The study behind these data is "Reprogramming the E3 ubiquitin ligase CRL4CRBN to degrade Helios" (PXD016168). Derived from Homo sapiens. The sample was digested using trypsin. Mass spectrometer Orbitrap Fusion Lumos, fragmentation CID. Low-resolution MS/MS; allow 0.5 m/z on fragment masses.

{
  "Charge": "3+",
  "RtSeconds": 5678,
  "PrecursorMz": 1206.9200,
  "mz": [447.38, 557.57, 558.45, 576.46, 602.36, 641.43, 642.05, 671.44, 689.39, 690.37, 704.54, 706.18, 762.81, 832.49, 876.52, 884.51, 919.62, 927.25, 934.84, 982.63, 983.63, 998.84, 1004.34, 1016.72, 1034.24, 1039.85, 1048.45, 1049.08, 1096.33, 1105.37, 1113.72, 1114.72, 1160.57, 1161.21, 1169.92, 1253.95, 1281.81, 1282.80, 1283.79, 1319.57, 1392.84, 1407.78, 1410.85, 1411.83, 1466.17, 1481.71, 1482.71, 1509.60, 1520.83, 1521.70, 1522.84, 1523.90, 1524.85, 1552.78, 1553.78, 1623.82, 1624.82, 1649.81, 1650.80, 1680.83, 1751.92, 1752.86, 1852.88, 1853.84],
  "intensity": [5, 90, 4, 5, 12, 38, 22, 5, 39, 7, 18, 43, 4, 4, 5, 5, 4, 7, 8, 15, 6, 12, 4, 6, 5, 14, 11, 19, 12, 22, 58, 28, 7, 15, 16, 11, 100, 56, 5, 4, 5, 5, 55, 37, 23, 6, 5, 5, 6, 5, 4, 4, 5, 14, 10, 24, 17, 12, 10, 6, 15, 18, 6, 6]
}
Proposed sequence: (tmt)-GEGESPPVN(-nh3)GTDEAAGATGDAIEPAPPSQGAEAK(tmt) - 65%
Precursor neutral mass: 3617.738 Da
Ions assigned: y2 at 447.38 | y9²⁺ at 557.57 | y3 at 576.46 | b4 at 602.36 | y11²⁺ at 641.43 | b5-H2O at 671.44 | b5 at 689.39 | b5 13C at 690.37 | y5 at 704.54 | y12²⁺ at 706.18 | y6 at 832.49 | b17²⁺ at 876.52 | y7 at 919.62 | b18²⁺ at 927.25 | y17²⁺ at 934.84 | b8 at 982.63 | b8 13C at 983.63 | y19²⁺ at 998.84 | y8 at 1016.72 | y20²⁺ at 1034.24 | b21-H2O²⁺ at 1039.85 | b21²⁺ at 1048.45 | b22-H2O²⁺ at 1096.33 | b22²⁺ at 1105.37 | y9 at 1113.72 | y9 13C at 1114.72 | b23-H2O²⁺ at 1160.57 | b23²⁺ at 1169.92 | b25²⁺ at 1253.95 | y11 at 1281.81 | y11 13C at 1282.80 | y12-H2O at 1392.84 | y12 at 1410.85 | y12 13C at 1411.83 | y29²⁺ at 1466.17 | b13 at 1481.71 | b13 13C at 1482.71 | y30²⁺ at 1509.60 | y13 at 1523.90 | a14 at 1524.85 | b14 at 1552.78 | b14 13C at 1553.78 | b15 at 1623.82 | b15 13C at 1624.82 | b16 at 1680.83 | b17 at 1751.92 | b17 13C at 1752.86 | b18 at 1852.88 | b18 13C at 1853.84